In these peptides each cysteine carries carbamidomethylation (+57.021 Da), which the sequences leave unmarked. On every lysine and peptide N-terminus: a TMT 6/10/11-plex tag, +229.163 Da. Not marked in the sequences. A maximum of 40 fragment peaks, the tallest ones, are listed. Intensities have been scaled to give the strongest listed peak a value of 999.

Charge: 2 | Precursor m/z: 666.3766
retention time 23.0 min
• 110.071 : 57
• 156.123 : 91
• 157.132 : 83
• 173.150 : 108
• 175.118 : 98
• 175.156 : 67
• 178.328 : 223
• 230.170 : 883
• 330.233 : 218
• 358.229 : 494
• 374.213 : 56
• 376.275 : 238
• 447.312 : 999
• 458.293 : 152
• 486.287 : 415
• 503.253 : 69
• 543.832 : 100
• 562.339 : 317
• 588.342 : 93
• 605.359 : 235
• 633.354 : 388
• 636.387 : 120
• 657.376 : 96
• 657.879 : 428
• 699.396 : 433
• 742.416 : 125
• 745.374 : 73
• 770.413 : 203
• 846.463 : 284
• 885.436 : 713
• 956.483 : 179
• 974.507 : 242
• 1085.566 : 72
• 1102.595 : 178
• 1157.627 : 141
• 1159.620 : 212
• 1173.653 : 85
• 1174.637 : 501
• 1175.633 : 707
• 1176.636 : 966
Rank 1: QQFHDAK
Reliability: 99%
Modified residues: only the fixed ones
Precursor error: -1.0 ppm
Explained intensity: 58%
Bond coverage: 6 of 6
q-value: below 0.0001
From protein: Threonine--tRNA ligase 1, cytoplasmic (TARS1, P26639)
Species: Homo sapiens
Measured neutral mass: 1330.739 Da
Matched peaks:
376.28	y1
447.31	y2
562.34	y3
699.40	y4
846.46	y5
358.23	b1
486.29	b2
633.35	b3
770.41	b4
885.44	b5
956.48	b6
330.23	a1
458.29	a2
605.36	a3
742.42	a4
657.38	p-H2O^2
110.07	Imm-H
230.17	cleaved tag

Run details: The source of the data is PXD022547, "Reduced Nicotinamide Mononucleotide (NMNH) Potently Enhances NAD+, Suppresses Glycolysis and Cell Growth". The sample material stems from Homo sapiens. The sample: material: cultured cells. The proteins underwent trypsin digestion. Instrument: Orbitrap Fusion Lumos (fragmentation by HCD).